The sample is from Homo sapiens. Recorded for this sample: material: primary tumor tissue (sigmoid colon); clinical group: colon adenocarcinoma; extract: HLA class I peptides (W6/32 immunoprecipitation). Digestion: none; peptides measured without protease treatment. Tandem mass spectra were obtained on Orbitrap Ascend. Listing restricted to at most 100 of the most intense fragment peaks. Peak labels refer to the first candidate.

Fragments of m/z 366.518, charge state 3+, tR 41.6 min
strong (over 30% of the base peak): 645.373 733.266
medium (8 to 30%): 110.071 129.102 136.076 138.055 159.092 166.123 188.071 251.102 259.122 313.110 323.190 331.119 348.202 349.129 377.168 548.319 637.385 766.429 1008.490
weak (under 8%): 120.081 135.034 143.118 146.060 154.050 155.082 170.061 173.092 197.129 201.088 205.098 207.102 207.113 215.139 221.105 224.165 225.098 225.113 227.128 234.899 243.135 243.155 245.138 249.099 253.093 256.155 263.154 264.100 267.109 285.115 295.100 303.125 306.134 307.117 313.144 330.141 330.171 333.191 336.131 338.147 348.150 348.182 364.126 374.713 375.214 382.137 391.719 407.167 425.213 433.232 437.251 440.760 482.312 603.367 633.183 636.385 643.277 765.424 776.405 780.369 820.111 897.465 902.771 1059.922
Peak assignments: y5 = 645.373, immonium H = 110.071, y4 = 548.319, immonium Y = 136.076, y8-18 = 1008.490, y5^2 = 323.190, a2 = 173.092, y7 = 897.465, b2 = 201.088, y6^2 = 391.719
Putative IDs: {"AEDHPPRLY": "confident"}
Modifications: none; Bond coverage: 4 of 8; Protein: Scinderin (SCIN, Q9Y6U3); Residues: 609-617; Protein's organism: Homo sapiens; Precursor neutral mass: 1096.532 Da; Residues the ladder does not order: A1-E2, P6-Y9